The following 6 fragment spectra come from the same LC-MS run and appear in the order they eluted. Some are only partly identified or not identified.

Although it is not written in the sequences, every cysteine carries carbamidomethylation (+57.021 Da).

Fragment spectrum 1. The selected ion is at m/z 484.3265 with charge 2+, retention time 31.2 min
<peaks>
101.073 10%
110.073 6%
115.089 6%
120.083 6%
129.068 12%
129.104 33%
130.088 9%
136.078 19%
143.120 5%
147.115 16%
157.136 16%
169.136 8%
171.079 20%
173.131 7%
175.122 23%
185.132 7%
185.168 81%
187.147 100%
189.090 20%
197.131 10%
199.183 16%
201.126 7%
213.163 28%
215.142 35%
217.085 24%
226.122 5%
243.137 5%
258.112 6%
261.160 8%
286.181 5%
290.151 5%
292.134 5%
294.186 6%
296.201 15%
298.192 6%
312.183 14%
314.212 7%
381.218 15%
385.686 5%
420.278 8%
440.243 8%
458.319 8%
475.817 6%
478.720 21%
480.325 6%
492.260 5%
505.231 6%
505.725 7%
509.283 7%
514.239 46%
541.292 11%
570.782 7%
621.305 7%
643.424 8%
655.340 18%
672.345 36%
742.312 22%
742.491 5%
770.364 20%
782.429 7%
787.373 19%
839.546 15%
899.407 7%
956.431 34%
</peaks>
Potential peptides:
1) KPVVLAVNK (90%)
Intensity explained: 13%
Protein match: GTPase Der (der, A0A1D2JX04)
Order not fixed by the main ion series: V4-V7
Ion assignments:
<peaks>
101.073 10% none
110.073 6% none
115.089 6% none
120.083 6% none
129.068 12% none
129.104 33% y1-H2O
130.088 9% y1-NH3
136.078 19% none
143.120 5% none
147.115 16% y1
157.136 16% none
169.136 8% none
171.079 20% none
173.131 7% none
175.122 23% none
185.132 7% none
185.168 81% none
187.147 100% none
189.090 20% none
197.131 10% none
199.183 16% none
201.126 7% none
213.163 28% none
215.142 35% none
217.085 24% none
226.122 5% none
243.137 5% none
258.112 6% none
261.160 8% y2
286.181 5% none
290.151 5% none
292.134 5% none
294.186 6% none
296.201 15% b6-NH3^2+
298.192 6% none
312.183 14% none
314.212 7% none
381.218 15% none
385.686 5% none
420.278 8% y8^2+
440.243 8% none
458.319 8% none
475.817 6% p-NH3^2+
478.720 21% none
480.325 6% none
492.260 5% none
505.231 6% none
505.725 7% none
509.283 7% none
514.239 46% none
541.292 11% none
570.782 7% none
621.305 7% none
643.424 8% y6
655.340 18% none
672.345 36% none
742.312 22% none
742.491 5% y7
770.364 20% none
782.429 7% none
787.373 19% none
839.546 15% y8
899.407 7% none
956.431 34% none
</peaks>
Further peaks fit a co-eluting peptide: IVTIAGEDNTQHR (3+), giving y1 175.122, b2 213.163, y2 312.183, b3 314.212, y3 440.243, y4 541.292, y5 655.340, y6 770.364, y7 899.407, y8 956.431

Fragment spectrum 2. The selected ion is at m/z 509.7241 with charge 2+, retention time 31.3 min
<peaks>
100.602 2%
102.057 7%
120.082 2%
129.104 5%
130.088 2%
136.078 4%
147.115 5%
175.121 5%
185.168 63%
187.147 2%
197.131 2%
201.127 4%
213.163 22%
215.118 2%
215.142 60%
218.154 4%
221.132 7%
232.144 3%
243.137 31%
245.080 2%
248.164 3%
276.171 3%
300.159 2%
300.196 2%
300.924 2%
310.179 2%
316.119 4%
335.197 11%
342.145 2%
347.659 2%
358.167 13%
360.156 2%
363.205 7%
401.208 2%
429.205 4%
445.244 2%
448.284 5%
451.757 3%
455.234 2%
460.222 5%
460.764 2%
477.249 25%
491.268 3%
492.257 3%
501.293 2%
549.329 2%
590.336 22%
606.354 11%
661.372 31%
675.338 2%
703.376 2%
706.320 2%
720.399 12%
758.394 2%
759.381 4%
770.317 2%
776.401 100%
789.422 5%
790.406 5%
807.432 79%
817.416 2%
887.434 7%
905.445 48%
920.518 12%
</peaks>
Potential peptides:
1) TFEESMM(+15.99)K (45%)
2) TFEESM(+15.99)MK (40%)
3) another sequence or form (15%)
Ion assignments under the best match:
<peaks>
100.602 2% none
102.057 7% none
120.082 2% imm. F
129.104 5% none
130.088 2% y1-NH3
136.078 4% none
147.115 5% y1
175.121 5% none
185.168 63% none
187.147 2% none
197.131 2% none
201.127 4% none
213.163 22% none
215.118 2% none
215.142 60% none
218.154 4% none
221.132 7% a2
232.144 3% none
243.137 31% none
245.080 2% none
248.164 3% none
276.171 3% none
300.159 2% none
300.196 2% none
300.924 2% none
310.179 2% none
316.119 4% none
335.197 11% none
342.145 2% none
347.659 2% none
358.167 13% none
360.156 2% b3-H2O
363.205 7% none
401.208 2% none
429.205 4% none
445.244 2% none
448.284 5% none
451.757 3% none
455.234 2% none
460.222 5% none
460.764 2% none
477.249 25% none
491.268 3% none
492.257 3% none
501.293 2% none
549.329 2% none
590.336 22% none
606.354 11% none
661.372 31% none
675.338 2% none
703.376 2% none
706.320 2% none
720.399 12% none
758.394 2% none
759.381 4% none
770.317 2% y6
776.401 100% none
789.422 5% none
790.406 5% none
807.432 79% none
817.416 2% none
887.434 7% none
905.445 48% none
920.518 12% none
</peaks>

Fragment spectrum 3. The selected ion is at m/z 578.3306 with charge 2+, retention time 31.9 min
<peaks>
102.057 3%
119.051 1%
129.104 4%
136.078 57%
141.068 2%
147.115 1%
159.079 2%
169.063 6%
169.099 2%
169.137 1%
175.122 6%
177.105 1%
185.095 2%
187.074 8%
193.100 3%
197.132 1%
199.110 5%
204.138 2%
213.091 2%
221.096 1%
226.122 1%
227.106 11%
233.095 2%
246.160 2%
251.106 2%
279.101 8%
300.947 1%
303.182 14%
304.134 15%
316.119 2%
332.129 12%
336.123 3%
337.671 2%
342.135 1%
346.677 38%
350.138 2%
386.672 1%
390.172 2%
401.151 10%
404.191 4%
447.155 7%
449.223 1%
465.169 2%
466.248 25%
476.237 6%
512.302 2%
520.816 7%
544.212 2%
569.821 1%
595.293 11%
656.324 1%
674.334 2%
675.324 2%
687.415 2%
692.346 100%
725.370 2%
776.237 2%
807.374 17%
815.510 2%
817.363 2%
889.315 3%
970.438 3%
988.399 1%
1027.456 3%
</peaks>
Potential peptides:
1) DPQKLEQLGK (90%)
Intensity explained: 6%
Protein match: Gfo/Idh/MocA family oxidoreductase (CNY62_00460, A0A1D2KSX1)
Order not fixed by the main ion series: L5-L8
Ion assignments:
<peaks>
102.057 3% imm. E
119.051 1% none
129.104 4% y1-H2O
136.078 57% none
141.068 2% none
147.115 1% y1
159.079 2% none
169.063 6% none
169.099 2% none
169.137 1% none
175.122 6% none
177.105 1% none
185.095 2% a2
187.074 8% none
193.100 3% none
197.132 1% none
199.110 5% none
204.138 2% y2
213.091 2% b2
221.096 1% none
226.122 1% none
227.106 11% none
233.095 2% none
246.160 2% none
251.106 2% none
279.101 8% none
300.947 1% none
303.182 14% none
304.134 15% none
316.119 2% none
332.129 12% none
336.123 3% none
337.671 2% none
342.135 1% none
346.677 38% none
350.138 2% none
386.672 1% none
390.172 2% none
401.151 10% none
404.191 4% none
447.155 7% none
449.223 1% none
465.169 2% none
466.248 25% none
476.237 6% none
512.302 2% y9-NH3^2+
520.816 7% y9^2+
544.212 2% none
569.821 1% p-NH3^2+
595.293 11% none
656.324 1% none
674.334 2% none
675.324 2% none
687.415 2% y6
692.346 100% none
725.370 2% none
776.237 2% none
807.374 17% none
815.510 2% y7
817.363 2% none
889.315 3% none
970.438 3% none
988.399 1% none
1027.456 3% none
</peaks>

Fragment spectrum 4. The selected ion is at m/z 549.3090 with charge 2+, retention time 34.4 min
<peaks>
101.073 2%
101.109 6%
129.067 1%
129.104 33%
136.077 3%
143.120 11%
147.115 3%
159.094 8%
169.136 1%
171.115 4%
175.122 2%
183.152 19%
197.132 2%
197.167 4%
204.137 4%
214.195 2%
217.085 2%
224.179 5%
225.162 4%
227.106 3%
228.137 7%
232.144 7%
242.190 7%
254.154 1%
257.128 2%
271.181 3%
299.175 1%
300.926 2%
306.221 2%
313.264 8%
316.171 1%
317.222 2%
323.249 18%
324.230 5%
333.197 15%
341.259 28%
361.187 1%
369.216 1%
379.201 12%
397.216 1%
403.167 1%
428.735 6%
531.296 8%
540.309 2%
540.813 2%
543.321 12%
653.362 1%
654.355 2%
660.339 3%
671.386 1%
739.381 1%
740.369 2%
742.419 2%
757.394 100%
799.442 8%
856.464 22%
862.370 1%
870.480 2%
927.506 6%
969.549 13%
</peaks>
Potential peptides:
1) GLGAGAQPEIGK (90%)
Intensity explained: 26%
Protein match: Cell division protein FtsZ (ftsZ, A0A1D2K4K9)
Order not fixed by the main ion series: G1-L2, P8-E9
Ion assignments:
<peaks>
101.073 2% imm. Q
101.109 6% imm. K
129.067 1% none
129.104 33% y1-H2O
136.077 3% none
143.120 11% a2
147.115 3% y1
159.094 8% none
169.136 1% none
171.115 4% b2
175.122 2% none
183.152 19% none
197.132 2% none
197.167 4% none
204.137 4% y2
214.195 2% none
217.085 2% none
224.179 5% none
225.162 4% none
227.106 3% none
228.137 7% b3
232.144 7% none
242.190 7% none
254.154 1% none
257.128 2% none
271.181 3% a4
299.175 1% b4
300.926 2% none
306.221 2% none
313.264 8% none
316.171 1% none
317.222 2% y3
323.249 18% none
324.230 5% none
333.197 15% none
341.259 28% none
361.187 1% none
369.216 1% none
379.201 12% none
397.216 1% none
403.167 1% none
428.735 6% none
531.296 8% none
540.309 2% p-H2O^2+
540.813 2% p-H2O^2+ iso1
543.321 12% y5
653.362 1% none
654.355 2% y6-NH3
660.339 3% none
671.386 1% y6
739.381 1% none
740.369 2% none
742.419 2% y7
757.394 100% none
799.442 8% y8
856.464 22% none
862.370 1% none
870.480 2% y9
927.506 6% y10
969.549 13% none
</peaks>
Further peaks fit a co-eluting peptide: KLVPEGIEGR (2+), giving y1 175.122, y2 232.144, b2 242.190, b3 341.259, y3 361.187, y5 531.296, y6 660.339, y7 757.394, y8 856.464, y9 969.549

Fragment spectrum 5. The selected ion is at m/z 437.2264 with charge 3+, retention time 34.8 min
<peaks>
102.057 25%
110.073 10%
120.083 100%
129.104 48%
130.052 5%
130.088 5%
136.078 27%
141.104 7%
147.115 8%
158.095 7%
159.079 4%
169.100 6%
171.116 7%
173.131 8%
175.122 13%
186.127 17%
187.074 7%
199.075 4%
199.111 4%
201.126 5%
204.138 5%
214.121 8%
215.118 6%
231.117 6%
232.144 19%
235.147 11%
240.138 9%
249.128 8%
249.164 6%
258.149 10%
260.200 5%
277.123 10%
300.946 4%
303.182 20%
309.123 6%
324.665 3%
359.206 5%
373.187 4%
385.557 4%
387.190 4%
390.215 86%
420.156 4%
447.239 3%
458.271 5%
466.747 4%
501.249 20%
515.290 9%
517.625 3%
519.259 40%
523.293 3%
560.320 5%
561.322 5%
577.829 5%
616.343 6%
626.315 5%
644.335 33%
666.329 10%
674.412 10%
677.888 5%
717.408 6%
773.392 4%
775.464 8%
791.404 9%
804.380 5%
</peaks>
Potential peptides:
1) KESLGEFESAGR (99%)
Intensity explained: 64%
Protein match: GatB/YqeY domain-containing protein (yqeY, A0A1D2LUX2)
Order not fixed by the main ion series: K1-E2, S3-L4
Ion assignments:
<peaks>
102.057 25% imm. E
110.073 10% none
120.083 100% imm. F
129.104 48% none
130.052 5% none
130.088 5% none
136.078 27% none
141.104 7% none
147.115 8% none
158.095 7% y1-NH3
159.079 4% SA internal
169.100 6% none
171.116 7% LG internal
173.131 8% SL-CO internal
175.122 13% y1
186.127 17% none
187.074 7% GE internal
199.075 4% none
199.111 4% none
201.126 5% SL internal
204.138 5% none
214.121 8% none
215.118 6% y2-NH3
231.117 6% none
232.144 19% y2
235.147 11% none
240.138 9% b2-H2O
249.128 8% EF-CO internal
249.164 6% none
258.149 10% b2
260.200 5% none
277.123 10% EF internal
300.946 4% none
303.182 20% y3
309.123 6% none
324.665 3% y6-H2O^2+
359.206 5% none
373.187 4% y4-NH3
385.557 4% none
387.190 4% none
390.215 86% y4
420.156 4% none
447.239 3% none
458.271 5% b4
466.747 4% none
501.249 20% y5-H2O
515.290 9% b5
517.625 3% none
519.259 40% y5
523.293 3% none
560.320 5% none
561.322 5% none
577.829 5% none
616.343 6% a6
626.315 5% none
644.335 33% b6
666.329 10% y6
674.412 10% none
677.888 5% none
717.408 6% none
773.392 4% b7-H2O
775.464 8% none
791.404 9% b7
804.380 5% none
</peaks>

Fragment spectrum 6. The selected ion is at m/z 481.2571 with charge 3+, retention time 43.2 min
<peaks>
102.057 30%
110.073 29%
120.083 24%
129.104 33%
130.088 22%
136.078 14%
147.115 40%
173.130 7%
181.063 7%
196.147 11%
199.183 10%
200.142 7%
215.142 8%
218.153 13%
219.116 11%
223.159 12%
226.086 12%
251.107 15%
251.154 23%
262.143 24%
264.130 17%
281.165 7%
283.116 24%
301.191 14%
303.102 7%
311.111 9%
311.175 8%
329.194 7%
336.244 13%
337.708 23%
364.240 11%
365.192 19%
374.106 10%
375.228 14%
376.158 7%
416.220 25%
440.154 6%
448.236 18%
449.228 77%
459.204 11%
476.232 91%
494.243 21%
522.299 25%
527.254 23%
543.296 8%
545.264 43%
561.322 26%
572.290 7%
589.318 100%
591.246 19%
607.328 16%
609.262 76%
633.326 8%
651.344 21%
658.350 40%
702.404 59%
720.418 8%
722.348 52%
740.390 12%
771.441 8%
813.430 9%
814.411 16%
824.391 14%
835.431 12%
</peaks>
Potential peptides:
1) ENIHIILEDM(+15.99)AK (99%)
Intensity explained: 60%
Protein match: Tautomerase (ywhB, A0A1D2KNE5)
Order not fixed by the main ion series: E1-I3, E8-D9
Ion assignments:
<peaks>
102.057 30% a1
110.073 29% imm. H
120.083 24% none
129.104 33% y1-H2O
130.088 22% y1-NH3
136.078 14% none
147.115 40% y1
173.130 7% none
181.063 7% none
196.147 11% none
199.183 10% none
200.142 7% y2-H2O
215.142 8% none
218.153 13% y2
219.116 11% none
223.159 12% IH-CO internal
226.086 12% b2-H2O
251.107 15% none
251.154 23% IH internal
262.143 24% none
264.130 17% none
281.165 7% none
283.116 24% none
301.191 14% y3-CH4SO
303.102 7% none
311.111 9% none
311.175 8% none
329.194 7% none
336.244 13% none
337.708 23% none
364.240 11% IHI internal
365.192 19% y3
374.106 10% none
375.228 14% none
376.158 7% none
416.220 25% y4-CH4SO
440.154 6% none
448.236 18% none
449.228 77% none
459.204 11% none
476.232 91% b4-H2O
494.243 21% b4
522.299 25% none
527.254 23% none
543.296 8% y9^2+
545.264 43% y5-CH4SO
561.322 26% none
572.290 7% none
589.318 100% b5-H2O
591.246 19% y5-H2O
607.328 16% b5
609.262 76% y5
633.326 8% none
651.344 21% none
658.350 40% y6-CH4SO
702.404 59% b6-H2O
720.418 8% b6
722.348 52% y6
740.390 12% none
771.441 8% y7-CH4SO
813.430 9% none
814.411 16% none
824.391 14% none
835.431 12% y7
</peaks>
Further peaks fit a co-eluting peptide: M(+15.99)YEFLDK (2+), giving y2 262.143, b2 311.111, y3 375.228, b3 440.154, y4 522.299, y5 651.344, y6 814.411

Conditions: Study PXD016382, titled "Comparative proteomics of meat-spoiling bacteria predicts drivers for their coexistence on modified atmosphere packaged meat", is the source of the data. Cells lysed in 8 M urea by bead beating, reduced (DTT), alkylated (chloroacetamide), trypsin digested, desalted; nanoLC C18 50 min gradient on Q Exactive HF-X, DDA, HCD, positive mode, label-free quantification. Peptides were produced with trypsin as the protease. Instrument = Q Exactive HF-X; fragmentation = HCD.